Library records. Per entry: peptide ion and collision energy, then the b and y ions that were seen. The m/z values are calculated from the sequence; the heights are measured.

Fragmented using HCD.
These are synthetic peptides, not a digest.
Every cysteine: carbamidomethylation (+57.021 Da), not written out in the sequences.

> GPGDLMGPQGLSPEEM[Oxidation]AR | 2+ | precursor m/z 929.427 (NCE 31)
155.081 19 b2
175.119 22 y1
246.156 12 y2
327.130 61 b4
440.214 19 b5
571.254 20 b6
615.793 11 y11 2+
628.276 9 b7
748.329 59 y6
766.366 9 y14 2+
835.361 67 y7
948.445 20 y8
1005.467 59 y9
1230.578 53 y11
1287.600 100 y12
1336.620 9 b14
1418.640 52 y13

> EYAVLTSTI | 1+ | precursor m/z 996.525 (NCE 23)
320.182 8 y3
364.150 29 b3
421.229 12 y4
463.219 73 b4
534.313 64 y5
576.303 93 b5
633.382 20 y6
677.350 100 b6
704.419 9 y7
764.383 31 b7
865.430 38 b8

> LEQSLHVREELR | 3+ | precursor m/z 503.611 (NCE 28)
175.119 1 y1
243.134 16 b2
288.203 2 y2
351.698 1 y5 2+
371.193 2 b3
401.233 2 y6 2+
469.762 6 y7 2+
526.304 5 y8 2+
569.820 27 y9 2+
633.849 100 y10 2+
698.371 42 y11 2+

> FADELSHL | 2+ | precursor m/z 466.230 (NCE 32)
132.102 7 y1
219.113 36 b2
269.161 100 y2
334.140 13 b3
356.193 60 y3
463.182 1 b4
469.277 21 y4
598.320 20 y5
713.346 74 y6
784.384 54 y7

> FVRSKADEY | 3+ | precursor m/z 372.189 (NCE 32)
182.081 100 y1
202.126 4 b3 2+
247.144 12 b2
345.208 25 b6 2+
402.722 46 b7 2+
403.245 21 b3
434.712 8 y7 2+
467.243 4 b8 2+
484.246 12 y8 2+
490.277 17 b4
618.372 29 b5
689.409 38 b6
804.436 8 b7